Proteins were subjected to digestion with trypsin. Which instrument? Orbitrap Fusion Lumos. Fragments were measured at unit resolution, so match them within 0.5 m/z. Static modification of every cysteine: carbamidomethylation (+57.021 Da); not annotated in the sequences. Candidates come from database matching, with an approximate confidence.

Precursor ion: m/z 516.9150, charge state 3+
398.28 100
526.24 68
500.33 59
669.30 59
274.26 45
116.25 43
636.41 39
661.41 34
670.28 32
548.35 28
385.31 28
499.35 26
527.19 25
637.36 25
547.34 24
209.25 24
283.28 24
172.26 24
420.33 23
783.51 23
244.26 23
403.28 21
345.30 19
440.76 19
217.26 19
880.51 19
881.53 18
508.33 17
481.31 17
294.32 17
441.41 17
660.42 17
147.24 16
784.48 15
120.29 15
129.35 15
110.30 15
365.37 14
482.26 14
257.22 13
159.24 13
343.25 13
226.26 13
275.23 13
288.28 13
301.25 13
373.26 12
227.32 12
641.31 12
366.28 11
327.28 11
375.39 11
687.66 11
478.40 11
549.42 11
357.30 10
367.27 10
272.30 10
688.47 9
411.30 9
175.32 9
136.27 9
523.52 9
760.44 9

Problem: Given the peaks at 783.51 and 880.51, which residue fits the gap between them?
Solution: With a residue mass of 97.05, proline (P) matches the gap of 97.00.

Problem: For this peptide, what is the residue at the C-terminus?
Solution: The residue is lysine (K).

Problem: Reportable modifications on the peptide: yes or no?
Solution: Negative.

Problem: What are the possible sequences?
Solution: HASDEEPFSALAFK - 0.99

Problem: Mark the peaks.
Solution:
120.29 → imm. F
147.24 → y1
209.25 → b2
294.32 → y2
365.37 → y3
411.30 → b4
440.76 → y8^2+
478.40 → y4
636.41 → y6
669.30 → b6
670.28 → b6 isotope
783.51 → y7
880.51 → y8

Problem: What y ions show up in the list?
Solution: y1, y2, y3, y4, y6, y7 and y8.

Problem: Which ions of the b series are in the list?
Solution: b2, b4 and b6.

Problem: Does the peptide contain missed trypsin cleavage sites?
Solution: It has none.